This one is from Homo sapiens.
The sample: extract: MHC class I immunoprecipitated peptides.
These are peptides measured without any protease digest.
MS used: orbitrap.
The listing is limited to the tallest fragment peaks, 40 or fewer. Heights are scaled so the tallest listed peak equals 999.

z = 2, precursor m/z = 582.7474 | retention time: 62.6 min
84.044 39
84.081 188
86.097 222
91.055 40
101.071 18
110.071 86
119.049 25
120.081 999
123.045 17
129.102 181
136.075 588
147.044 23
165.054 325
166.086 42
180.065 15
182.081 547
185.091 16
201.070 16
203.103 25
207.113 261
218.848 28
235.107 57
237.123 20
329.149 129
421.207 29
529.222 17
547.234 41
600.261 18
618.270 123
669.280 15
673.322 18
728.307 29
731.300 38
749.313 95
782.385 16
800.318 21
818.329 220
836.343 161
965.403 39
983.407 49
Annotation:
120.081  F immonium
136.075  Y immonium
182.081  y1
207.113  internal SF-CO
818.329  b8-H2O
84.081  K-NH3 immonium
836.343  b8
329.149  y2
618.270  b6
749.313  b7
235.107  internal SF
983.407  b9
547.234  b5
84.044  E-H2O immonium
965.403  b9-H2O
731.300  b7-H2O
600.261  b6-H2O
529.222  b5-H2O
Call: KSDESAMSFY, 0.99
Molecular formula: C50H73N11O19S; Explained intensity: 75%; Bond coverage: 5 of 9; Source protein: Mitochondrial protein C2orf69 (C2orf69, Q8N8R5); Measured neutral mass: 1163.480 Da